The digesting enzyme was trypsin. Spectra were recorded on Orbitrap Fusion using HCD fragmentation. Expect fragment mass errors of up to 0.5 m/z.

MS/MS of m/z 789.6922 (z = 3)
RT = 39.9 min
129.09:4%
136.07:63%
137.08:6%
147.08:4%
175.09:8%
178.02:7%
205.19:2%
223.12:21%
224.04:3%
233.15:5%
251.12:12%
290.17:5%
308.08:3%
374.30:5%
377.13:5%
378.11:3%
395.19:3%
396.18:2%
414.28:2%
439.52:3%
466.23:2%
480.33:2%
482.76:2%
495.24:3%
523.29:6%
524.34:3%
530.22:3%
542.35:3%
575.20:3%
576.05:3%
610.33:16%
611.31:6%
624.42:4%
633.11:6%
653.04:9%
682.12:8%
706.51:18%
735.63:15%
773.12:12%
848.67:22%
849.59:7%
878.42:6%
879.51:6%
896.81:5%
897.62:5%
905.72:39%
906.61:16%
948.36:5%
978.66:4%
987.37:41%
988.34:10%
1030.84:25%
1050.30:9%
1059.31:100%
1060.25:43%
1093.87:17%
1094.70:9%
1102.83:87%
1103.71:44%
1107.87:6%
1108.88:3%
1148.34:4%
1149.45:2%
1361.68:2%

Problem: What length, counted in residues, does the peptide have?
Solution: The peptide has 20 residues.

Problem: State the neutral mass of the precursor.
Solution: 2366.055 Da, from (m/z − 1.00728) × 3.

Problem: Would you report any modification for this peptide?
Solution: No reportable modification.

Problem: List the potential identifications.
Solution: {"YSGSYNDYLRAAQMHSGYQR": 0.99}

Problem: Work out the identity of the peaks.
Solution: 1059.31 = y18²⁺, 1102.83 = y19²⁺, 136.07 = imm Y, 987.37 = y16²⁺, 905.72 = y15²⁺, 1030.84 = y17²⁺, 848.67 = y14²⁺, 223.12 = a2, 706.51 = y18³⁺, 1093.87 = y19-H2O²⁺ or y19-NH3²⁺, 610.33 = y5, 735.63 = y19³⁺, 251.12 = b2, 1050.30 = y18-H2O²⁺ or y18-NH3²⁺, 653.04 = y11²⁺, 175.09 = y1, 523.29 = y4, 611.31 = y5 iso1, 878.42 = y7, 377.13 = b4-H2O, 290.17 = b3-H2O, 233.15 = b2-H2O, 374.30 = y6²⁺, 395.19 = b4, 308.08 = b3, 524.34 = y4 iso1, 466.23 = y3, 1361.68 = b12

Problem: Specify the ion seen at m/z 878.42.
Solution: m/z 878.42 corresponds to y7, i.e. the last 7 residues (MHSGYQR), charge 1+.

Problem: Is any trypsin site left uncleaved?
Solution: The count is 1, after R10.